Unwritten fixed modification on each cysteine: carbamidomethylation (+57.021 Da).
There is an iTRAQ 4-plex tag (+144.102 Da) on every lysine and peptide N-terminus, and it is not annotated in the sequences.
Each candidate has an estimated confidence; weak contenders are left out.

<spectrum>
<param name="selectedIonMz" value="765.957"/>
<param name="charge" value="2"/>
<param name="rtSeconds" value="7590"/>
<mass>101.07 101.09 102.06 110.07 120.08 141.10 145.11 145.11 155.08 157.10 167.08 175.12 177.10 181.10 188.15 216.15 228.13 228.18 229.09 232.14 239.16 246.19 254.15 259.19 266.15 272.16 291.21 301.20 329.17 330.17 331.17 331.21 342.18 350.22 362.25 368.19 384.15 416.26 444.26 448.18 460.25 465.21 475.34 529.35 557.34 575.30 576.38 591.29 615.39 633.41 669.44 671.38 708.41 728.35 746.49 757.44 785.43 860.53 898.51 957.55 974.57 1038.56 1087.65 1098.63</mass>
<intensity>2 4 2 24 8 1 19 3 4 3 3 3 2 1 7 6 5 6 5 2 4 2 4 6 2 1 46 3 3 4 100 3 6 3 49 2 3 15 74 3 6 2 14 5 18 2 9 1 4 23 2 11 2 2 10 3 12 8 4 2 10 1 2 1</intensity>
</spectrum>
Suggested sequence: ADLINNLGTIAK, probability 99%
Mods: only the fixed ones
Elemental formula: C62[13C]6H119N17[15N]2O20
Theoretical neutral mass: 1529.9021 Da
Matched intensity: 79%
Bond coverage: 11 of 11
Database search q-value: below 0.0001
Residues the ladder does not order: none
Annotation:
m/z 331.17: b2
m/z 444.26: b3
m/z 362.25: y2
m/z 291.21: y1
m/z 633.41: y5
m/z 145.11: cleaved tag
m/z 557.34: b4
m/z 416.26: a3
m/z 475.34: y3
m/z 785.43: b6
m/z 671.38: b5
m/z 746.49: y6
m/z 974.57: y8
m/z 576.38: y4
m/z 860.53: y7
m/z 188.15: a1
m/z 216.15: b1
m/z 342.18: internal-INN
m/z 529.35: a4
m/z 229.09: internal-NN
m/z 228.13: internal-IN
m/z 898.51: b7
m/z 615.39: y5-H2O
m/z 254.15: internal-LGT-H2O
m/z 757.44: p-NH3^2
m/z 1087.65: y9
m/z 957.55: y8-NH3
m/z 1038.56: b9-H2O
m/z 272.16: internal-LGT

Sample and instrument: The sample is from Mus musculus. Proteins were proteolysed with trypsin. The experiment used Q Exactive as its mass spectrometer.